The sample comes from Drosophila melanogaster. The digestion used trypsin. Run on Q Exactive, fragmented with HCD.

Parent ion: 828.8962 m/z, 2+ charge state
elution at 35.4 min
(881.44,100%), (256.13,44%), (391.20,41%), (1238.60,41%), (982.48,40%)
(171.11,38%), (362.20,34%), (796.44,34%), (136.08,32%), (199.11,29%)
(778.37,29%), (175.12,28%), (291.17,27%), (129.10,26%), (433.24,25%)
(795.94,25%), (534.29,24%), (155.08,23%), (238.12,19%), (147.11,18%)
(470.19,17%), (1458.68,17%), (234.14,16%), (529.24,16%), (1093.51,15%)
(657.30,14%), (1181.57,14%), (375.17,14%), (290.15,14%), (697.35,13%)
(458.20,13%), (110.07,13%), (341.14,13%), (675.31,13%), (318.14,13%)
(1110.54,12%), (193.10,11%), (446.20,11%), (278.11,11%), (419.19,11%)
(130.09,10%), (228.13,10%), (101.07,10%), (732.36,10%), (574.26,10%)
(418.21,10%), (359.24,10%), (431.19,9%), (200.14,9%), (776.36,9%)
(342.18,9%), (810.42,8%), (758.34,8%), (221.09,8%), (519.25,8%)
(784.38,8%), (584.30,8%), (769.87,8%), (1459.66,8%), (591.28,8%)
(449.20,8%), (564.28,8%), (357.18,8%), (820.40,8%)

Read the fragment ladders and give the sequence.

A precursor at m/z 828.8962 with charge 2+ means a neutral mass of 1655.778 Da.

For the y series, read from the C-terminus and start from water plus a proton (19.018):
y1 147.11: +128.09 = K
y2 234.14: +87.03 = S
y3 291.17: +57.03 = G
y4 362.20: +71.03 = A
y5 433.24: +71.04 = A
y6 534.29: +101.05 = T
y7 697.35: +163.06 = Y
y8 784.38: +87.03 = S
y9 881.44: +97.06 = P
y10 982.48: +101.04 = T
y11 1110.54: +128.06 = Q
y12 1181.57: +71.03 = A
y13 1238.60: +57.03 = G
y15 1458.68: +220.08 = tentatively G + Y, order unknown
How far from the last y ion to MH+? 198.11 = tentatively P + T, order unknown

b series, N-terminal end first, starting from the mass of a proton (1.007):
b2 199.11: +198.10 = tentatively P + T, order unknown
b3 256.13: +57.02 = G
b4 419.19: +163.06 = Y
b? 675.31: +256.12 = a gap consistent with Q + Q
b? 776.36: +101.05 = T

Result: <gap 198.10>GYGAQTPSYTAAGSK, incomplete where a mass is shown.

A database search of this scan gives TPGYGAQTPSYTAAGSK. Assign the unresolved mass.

TP accounts for the 198.10 gap (calc. 198.100).
The whole peptide comes to 1655.779 Da, against 1655.778 measured.

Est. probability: 99%
Labelled peaks: y1 = 147.11, y2 = 234.14, y3 = 291.17, y4 = 362.20, y5 = 433.24, y6 = 534.29, y7 = 697.35, y8 = 784.38, y9 = 881.44, y10 = 982.48, y11 = 1110.54, y12 = 1181.57, y13 = 1238.60, y15 = 1458.68, y16²⁺ = 778.37, b2 = 199.11, b3 = 256.13, b4 = 419.19, b7 = 675.31, b8 = 776.36, y1-H2O = 129.10, y1-NH3 = 130.09, y11-NH3 = 1093.51, b3-H2O = 238.12, b5-H2O = 458.20, b6-H2O = 529.24, b7-H2O = 657.30, b8-H2O = 758.34, a2 = 171.11, a3 = 228.13, a4 = 391.20, int. PG = 155.08, int. GY-CO = 193.10, int. GY = 221.09, int. GYG = 278.11, int. PGY = 318.14, int. PGYG = 375.17, int. PGYGA = 446.20, int. TPSY = 449.20, int. PGYGAQ = 574.26, int. PSYTAA = 591.28, imm. Q = 101.07, imm. Y = 136.08